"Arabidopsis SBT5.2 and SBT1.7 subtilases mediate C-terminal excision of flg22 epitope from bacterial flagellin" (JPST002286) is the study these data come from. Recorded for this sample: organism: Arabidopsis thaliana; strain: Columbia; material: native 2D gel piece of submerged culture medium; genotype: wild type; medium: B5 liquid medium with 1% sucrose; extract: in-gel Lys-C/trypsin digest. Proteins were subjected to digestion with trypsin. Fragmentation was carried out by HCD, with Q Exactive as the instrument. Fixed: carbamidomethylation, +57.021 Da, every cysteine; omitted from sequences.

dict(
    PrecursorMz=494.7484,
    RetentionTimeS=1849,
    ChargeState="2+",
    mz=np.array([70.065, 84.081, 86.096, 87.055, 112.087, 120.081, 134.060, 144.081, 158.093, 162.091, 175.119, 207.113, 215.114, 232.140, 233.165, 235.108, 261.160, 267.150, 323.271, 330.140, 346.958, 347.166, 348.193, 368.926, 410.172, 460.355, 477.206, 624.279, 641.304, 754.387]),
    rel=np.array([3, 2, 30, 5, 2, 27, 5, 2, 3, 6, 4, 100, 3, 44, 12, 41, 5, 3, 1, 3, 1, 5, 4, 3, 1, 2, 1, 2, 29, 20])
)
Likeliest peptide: SFLFFDGR
Probability correct: 0.99
Elemental formula: C48H65N11O12
Calculated mass: 987.4814 Da
Intensity explained: 91%
Backbone bonds with an ion: 5 of 7
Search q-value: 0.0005
Observed mass: 987.482 Da
Residues whose order the peaks leave open: S1-F2
Fragment matches: 86.096: imm. L/I, 112.087: imm. R-NH3, 120.081: imm. F, 158.093: y1-NH3+, 175.119: y1+, 207.113: a2+, 215.114: y2-NH3+, 232.140: y2+, 233.165: FL-CO internal, 235.108: b2+, 261.160: FL internal, 330.140: y3-NH3+, 347.166: y3+, 348.193: b3+, 410.172: FFD internal, 477.206: y4-NH3+, 624.279: y5-NH3+, 641.304: y5+, 754.387: y6+